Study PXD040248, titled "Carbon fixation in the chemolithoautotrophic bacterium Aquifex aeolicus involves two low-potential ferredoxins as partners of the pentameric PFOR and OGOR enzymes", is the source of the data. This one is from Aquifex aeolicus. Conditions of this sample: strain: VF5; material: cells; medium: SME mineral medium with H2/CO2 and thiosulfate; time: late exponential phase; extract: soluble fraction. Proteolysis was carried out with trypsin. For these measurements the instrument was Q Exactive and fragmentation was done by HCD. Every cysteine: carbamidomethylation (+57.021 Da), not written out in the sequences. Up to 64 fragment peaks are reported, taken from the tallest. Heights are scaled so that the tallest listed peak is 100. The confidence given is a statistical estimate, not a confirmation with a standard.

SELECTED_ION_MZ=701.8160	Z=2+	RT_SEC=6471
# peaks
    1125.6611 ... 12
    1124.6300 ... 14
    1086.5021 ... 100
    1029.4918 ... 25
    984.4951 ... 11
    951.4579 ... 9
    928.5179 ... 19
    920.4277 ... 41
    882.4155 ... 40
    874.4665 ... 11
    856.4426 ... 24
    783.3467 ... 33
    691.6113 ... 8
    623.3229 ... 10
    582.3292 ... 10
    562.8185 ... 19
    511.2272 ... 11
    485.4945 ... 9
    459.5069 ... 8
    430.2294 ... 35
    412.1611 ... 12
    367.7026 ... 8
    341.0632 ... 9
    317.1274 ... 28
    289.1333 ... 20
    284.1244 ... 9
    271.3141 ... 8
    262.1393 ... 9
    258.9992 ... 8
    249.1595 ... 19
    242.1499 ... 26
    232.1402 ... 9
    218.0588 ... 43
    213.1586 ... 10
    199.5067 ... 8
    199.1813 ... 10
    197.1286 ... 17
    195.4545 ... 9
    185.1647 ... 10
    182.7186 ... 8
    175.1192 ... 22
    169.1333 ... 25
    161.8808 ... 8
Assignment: CGVGFVCDIYGR (confidence 99%)
Elemental formula: C60H91N17O18S2
Precursor error: +0.4 ppm
Bonds covered: 8 of 11
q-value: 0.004
Species: Aquifex aeolicus
Measured neutral mass: 1401.617 Da
Order taken from the database: C1-G2, D8-Y10
Ions assigned: y1+ at 175.1192; b2+ at 218.0588; y2+ at 232.1402; a3+ at 289.1333; b3+ at 317.1274; y5+ at 623.3229; y6+ at 783.3467; y7+ at 882.4155; y8+ at 1029.4918; y9+ at 1086.5021